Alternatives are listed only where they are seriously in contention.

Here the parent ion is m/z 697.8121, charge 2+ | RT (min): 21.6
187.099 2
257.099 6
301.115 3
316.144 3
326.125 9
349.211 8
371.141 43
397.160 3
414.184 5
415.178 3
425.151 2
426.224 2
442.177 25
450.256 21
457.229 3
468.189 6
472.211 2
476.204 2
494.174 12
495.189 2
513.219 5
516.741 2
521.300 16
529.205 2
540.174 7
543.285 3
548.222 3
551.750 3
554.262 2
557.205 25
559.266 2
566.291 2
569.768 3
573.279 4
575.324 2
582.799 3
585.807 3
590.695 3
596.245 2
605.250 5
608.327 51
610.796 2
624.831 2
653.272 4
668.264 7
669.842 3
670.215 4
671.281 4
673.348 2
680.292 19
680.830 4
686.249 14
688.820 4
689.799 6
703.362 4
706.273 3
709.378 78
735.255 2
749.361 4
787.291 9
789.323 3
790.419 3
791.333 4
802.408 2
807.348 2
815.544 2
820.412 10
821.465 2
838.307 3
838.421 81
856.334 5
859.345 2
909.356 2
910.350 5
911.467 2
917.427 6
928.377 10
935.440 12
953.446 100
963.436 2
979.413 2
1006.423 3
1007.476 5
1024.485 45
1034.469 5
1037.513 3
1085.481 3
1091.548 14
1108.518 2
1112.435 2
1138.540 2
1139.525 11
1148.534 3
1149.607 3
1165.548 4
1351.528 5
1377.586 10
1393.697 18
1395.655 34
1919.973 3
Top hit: C[Pyro-carbamidomethyl]LNADETSATTTK, moderate
Interpreted peaks: b2+ = 257.099; internal-NAD = 301.115; y3+ = 349.211; b3+ = 371.141; a4+ = 414.184; b4-NH3+ = 425.151; b4+ = 442.177; y4+ = 450.256; y5+ = 521.300; b5-NH3+ = 540.174; b5+ = 557.205; y11++ = 569.768; y6+ = 608.327; b6+ = 686.249; y7+ = 709.378; b7+ = 787.291; y8-H2O+ = 820.412; y8+ = 838.421; y9-H2O+ = 935.440; y9+ = 953.446; y10+ = 1024.485; y11+ = 1138.540

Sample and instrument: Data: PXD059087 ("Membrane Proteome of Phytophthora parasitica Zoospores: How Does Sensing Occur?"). The origin of the sample is Phytophthora nicotianae. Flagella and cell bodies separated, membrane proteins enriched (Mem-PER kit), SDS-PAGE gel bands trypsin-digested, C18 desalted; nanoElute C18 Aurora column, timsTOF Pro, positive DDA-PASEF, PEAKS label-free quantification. Recorded for this sample: material: zoospore flagella membrane fraction; time: zoospore stage; medium: V8 liquid medium, then 2% water agar for 7 days, zoospores released in water; extract: membrane-enriched (Mem-PER), SDS-PAGE gel band in-gel tryptic digest. Digested with trypsin. The instrument used was timsTOF Pro.